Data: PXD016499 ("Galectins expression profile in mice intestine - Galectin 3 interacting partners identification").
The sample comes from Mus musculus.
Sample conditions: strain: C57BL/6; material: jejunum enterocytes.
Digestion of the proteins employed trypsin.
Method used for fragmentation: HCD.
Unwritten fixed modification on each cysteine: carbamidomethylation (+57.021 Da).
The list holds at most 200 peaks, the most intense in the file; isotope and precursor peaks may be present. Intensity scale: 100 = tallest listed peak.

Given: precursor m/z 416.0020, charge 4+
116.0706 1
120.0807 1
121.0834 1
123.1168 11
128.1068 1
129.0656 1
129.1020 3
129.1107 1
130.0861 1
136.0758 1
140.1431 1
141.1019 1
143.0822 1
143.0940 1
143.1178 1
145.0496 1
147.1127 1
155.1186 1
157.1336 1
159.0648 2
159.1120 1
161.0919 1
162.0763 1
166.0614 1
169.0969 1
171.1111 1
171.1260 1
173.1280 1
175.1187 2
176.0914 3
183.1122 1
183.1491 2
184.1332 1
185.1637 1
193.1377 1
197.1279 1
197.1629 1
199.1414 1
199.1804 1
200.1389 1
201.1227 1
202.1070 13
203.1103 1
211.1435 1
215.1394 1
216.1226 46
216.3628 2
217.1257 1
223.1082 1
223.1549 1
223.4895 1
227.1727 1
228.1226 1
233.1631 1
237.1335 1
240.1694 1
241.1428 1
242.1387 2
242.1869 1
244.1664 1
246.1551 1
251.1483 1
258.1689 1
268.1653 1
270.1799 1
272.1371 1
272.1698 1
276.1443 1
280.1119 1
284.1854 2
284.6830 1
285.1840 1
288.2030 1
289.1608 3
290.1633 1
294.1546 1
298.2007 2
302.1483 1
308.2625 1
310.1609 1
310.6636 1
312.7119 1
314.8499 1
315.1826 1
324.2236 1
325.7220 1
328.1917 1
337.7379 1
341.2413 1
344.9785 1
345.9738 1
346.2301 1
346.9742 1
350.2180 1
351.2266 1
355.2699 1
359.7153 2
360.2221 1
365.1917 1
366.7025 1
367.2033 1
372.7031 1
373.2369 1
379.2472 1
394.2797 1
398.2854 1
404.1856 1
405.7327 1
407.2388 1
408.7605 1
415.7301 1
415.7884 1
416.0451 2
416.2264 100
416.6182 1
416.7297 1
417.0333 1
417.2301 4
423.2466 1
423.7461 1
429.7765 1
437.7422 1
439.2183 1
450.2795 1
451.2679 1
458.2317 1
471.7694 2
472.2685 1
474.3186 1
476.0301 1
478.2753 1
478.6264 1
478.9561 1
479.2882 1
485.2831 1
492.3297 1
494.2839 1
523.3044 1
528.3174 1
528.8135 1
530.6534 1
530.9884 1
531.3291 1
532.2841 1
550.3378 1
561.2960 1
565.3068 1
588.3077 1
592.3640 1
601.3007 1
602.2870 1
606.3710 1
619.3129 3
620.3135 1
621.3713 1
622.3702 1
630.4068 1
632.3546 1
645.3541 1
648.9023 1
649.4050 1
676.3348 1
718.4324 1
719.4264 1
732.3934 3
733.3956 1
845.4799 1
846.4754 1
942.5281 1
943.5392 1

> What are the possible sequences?
  AGVHIKLPLLSKDNR (almost certain, 99%)

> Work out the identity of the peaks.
{"129.07": "b2", "175.12": "y1", "200.14": "a3", "272.14": "y2-17", "289.16": "y2", "290.16": "y2 isotope", "310.16": "y5^2+", "310.66": "y5^2+ isotope", "314.85": "y8^3+", "315.18": "y8^3+ isotope", "351.23": "b7-18^2+", "365.19": "b4", "366.70": "y6^2+", "367.20": "y6^2+ isotope", "404.19": "y3", "408.76": "b8^2+", "423.25": "y7^2+", "423.75": "y7^2+ isotope", "450.28": "a5", "471.77": "y8^2+", "472.27": "y8^2+ isotope", "478.28": "b5", "478.63": "y12^3+", "478.96": "y12^3+ isotope", "479.29": "y12^3+ 2nd isotope", "528.32": "y9^2+", "530.65": "y14^3+", "530.99": "y14^3+ isotope", "532.28": "y4", "592.36": "y10^2+", "601.30": "y5-18", "602.29": "y5-17", "606.37": "b6", "619.31": "y5", "620.31": "y5 isotope", "648.90": "y11^2+", "649.41": "y11^2+ isotope", "732.39": "y6", "733.40": "y6 isotope", "845.48": "y7", "942.53": "y8", "943.54": "y8 isotope"}

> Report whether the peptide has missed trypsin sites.
missed=2; after K6 and K12.

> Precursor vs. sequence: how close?
Error +0.3 ppm vs. calculated m/z 416.0019.